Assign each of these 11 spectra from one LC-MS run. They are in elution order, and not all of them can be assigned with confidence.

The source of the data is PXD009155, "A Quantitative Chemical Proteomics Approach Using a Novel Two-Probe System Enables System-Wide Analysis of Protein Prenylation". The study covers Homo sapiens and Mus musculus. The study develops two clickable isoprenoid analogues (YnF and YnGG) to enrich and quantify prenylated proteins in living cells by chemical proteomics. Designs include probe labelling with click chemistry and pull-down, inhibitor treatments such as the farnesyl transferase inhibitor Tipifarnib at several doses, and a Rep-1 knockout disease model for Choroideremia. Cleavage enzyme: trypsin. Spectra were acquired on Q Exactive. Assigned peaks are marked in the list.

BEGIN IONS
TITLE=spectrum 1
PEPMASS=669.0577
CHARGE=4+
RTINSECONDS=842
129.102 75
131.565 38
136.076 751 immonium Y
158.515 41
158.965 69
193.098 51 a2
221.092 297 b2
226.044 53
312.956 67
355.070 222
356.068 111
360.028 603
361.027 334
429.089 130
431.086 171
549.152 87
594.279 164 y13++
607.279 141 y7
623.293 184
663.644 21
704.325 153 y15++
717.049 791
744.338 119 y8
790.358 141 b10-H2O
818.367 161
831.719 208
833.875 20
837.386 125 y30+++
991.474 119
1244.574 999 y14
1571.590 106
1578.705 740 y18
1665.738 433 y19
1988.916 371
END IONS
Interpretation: YGSGGGSKGGSISGGGYGSGGGK[Carbamidomethyl]HSSGGGSR
Assignment confidence: 0.25
Lower-ranked matches: YGSGGGSK[Carbamidomethyl]GGSISGGGYGSGGGKHSSGGGSR, probability 0.10

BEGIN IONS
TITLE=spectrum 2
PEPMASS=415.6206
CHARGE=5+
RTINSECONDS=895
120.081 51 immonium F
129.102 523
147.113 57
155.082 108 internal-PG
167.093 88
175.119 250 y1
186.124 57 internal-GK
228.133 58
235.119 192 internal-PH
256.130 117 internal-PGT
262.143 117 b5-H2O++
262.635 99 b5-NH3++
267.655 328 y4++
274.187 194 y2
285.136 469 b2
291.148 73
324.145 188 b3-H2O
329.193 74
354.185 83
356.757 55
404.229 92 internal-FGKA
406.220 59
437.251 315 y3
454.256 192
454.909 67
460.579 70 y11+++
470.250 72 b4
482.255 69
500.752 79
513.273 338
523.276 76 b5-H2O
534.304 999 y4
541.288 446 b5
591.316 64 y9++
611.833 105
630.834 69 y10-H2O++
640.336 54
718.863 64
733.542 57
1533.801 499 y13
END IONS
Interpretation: HFGKAPGTPHSH[Carbamidomethyl]TKPYVR
Assignment confidence: 0.30
Lower-ranked matches: HFGKAPGTPH[Carbamidomethyl]SHTKPYVR, probability 0.25; HFGKAPGTPHSHTK[Carbamidomethyl]PYVR, probability 0.15

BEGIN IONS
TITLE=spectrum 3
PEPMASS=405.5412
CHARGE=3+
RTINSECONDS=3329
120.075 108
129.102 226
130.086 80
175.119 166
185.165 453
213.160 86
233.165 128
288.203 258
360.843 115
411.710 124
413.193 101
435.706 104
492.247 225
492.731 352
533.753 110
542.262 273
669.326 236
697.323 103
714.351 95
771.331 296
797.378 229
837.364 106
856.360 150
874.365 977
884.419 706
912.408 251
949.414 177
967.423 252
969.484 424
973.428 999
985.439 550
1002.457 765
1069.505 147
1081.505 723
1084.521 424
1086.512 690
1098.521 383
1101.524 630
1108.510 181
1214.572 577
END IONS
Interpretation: unassigned

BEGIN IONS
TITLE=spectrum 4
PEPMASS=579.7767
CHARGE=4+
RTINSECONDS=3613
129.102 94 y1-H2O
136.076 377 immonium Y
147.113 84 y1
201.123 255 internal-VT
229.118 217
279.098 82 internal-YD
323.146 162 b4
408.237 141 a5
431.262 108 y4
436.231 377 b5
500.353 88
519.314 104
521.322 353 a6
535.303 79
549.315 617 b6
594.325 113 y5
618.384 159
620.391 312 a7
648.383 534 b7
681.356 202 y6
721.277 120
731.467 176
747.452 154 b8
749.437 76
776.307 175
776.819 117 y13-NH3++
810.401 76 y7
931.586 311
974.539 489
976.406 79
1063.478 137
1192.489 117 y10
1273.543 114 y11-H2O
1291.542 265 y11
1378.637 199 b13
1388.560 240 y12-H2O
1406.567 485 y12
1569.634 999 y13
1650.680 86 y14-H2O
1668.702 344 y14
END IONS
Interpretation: GAHGIIVVYDVTDQESYANVK with a calcium ion in place of two protons (+37.947 Da) (unlocalised)
Assignment confidence: 0.90
Lower-ranked matches: none

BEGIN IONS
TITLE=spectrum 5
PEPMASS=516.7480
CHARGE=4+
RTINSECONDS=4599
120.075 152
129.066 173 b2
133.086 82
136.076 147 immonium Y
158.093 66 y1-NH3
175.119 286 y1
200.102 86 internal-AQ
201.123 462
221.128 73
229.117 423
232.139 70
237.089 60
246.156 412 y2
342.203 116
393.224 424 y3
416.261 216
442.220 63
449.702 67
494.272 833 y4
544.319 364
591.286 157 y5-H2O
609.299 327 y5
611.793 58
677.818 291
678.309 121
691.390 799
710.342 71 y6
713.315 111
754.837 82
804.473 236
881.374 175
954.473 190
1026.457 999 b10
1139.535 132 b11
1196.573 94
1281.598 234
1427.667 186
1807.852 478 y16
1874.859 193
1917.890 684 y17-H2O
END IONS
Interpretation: GAQAAIVVYDITNTDTFAR with a calcium ion in place of two protons (+37.947 Da); the site is not settled
Assignment confidence: 0.90
Lower-ranked matches: none

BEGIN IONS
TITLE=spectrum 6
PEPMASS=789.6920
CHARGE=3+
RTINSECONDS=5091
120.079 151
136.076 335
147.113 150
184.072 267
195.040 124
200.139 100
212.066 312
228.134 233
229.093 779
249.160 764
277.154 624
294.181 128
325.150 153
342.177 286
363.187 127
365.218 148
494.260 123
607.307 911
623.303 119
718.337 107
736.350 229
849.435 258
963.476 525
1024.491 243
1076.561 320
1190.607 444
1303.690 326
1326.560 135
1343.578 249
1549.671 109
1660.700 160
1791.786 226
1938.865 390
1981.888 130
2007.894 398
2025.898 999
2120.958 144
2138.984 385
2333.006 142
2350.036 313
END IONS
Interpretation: no confident match

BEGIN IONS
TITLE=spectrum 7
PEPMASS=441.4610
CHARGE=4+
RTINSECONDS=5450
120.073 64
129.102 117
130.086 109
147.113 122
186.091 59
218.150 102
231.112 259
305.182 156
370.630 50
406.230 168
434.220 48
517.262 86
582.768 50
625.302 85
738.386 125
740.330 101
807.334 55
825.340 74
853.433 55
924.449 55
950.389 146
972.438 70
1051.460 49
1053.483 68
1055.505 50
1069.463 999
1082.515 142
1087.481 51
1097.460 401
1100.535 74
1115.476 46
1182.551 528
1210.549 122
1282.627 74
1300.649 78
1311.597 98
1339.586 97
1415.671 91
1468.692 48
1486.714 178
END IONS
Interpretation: no reliable match

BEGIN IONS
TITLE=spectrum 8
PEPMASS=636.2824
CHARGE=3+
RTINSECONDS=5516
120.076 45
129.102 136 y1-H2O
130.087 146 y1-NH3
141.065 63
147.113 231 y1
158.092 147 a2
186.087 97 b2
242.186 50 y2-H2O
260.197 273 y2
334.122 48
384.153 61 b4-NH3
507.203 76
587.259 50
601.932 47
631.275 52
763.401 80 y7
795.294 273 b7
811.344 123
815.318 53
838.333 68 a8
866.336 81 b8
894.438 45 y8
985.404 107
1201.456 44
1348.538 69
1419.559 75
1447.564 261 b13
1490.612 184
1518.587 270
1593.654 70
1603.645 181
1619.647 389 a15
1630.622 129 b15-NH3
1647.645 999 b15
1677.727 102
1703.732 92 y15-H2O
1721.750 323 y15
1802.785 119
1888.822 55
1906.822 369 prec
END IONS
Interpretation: NATNVEQAFMTMAAEIK + a calcium ion in place of two protons (+37.947 Da) (site open)
Assignment confidence: 0.90
Lower-ranked matches: none

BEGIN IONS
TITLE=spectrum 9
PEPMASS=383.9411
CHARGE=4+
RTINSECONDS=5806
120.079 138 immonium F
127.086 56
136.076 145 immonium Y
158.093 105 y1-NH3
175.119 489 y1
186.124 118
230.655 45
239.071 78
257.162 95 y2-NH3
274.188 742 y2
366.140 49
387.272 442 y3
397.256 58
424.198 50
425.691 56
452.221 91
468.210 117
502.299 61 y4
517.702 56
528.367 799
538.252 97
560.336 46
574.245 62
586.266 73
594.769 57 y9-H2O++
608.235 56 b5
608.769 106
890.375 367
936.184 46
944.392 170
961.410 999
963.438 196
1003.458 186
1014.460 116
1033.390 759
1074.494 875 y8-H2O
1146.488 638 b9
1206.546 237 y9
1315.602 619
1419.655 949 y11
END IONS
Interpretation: INVNEIFYDLVR plus a calcium ion in place of two protons (+37.947 Da), site not determined
Assignment confidence: 0.90
Lower-ranked matches: none

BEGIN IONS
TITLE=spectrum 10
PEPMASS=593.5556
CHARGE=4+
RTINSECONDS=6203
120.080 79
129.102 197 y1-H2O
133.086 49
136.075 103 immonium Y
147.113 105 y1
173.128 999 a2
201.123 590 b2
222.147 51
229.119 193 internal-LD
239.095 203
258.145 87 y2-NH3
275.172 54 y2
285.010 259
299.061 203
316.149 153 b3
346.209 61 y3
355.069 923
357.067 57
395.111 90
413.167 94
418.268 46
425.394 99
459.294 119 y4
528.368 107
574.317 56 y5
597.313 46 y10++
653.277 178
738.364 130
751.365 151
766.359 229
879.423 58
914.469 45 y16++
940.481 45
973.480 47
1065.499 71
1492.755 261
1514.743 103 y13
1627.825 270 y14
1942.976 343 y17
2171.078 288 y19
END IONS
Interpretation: SLDLDSIIAEVKAQYEDIAQK plus a sodium ion in place of a proton (+21.982 Da), site not determined
Assignment confidence: 0.90
Lower-ranked matches: none
Protein: Keratin, type II cytoskeletal 1 (KRT1, P04264)

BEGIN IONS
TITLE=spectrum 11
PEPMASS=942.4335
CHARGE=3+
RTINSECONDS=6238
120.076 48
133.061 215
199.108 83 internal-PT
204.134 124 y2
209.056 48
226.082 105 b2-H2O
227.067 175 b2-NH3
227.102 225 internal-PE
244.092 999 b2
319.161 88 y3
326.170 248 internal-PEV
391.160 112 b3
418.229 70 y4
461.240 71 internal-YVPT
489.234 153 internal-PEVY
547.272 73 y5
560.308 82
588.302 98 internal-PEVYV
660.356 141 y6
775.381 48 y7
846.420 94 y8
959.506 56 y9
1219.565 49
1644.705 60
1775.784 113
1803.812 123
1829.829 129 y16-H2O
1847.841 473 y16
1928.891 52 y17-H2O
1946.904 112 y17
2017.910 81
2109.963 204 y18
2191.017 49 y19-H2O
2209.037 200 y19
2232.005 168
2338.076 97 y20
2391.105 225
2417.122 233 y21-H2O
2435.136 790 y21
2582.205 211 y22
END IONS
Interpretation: DQFPEVYVPTVFENYIADIEVDGK + a calcium ion in place of two protons (+37.947 Da) (site open)
Assignment confidence: 0.90
Lower-ranked matches: none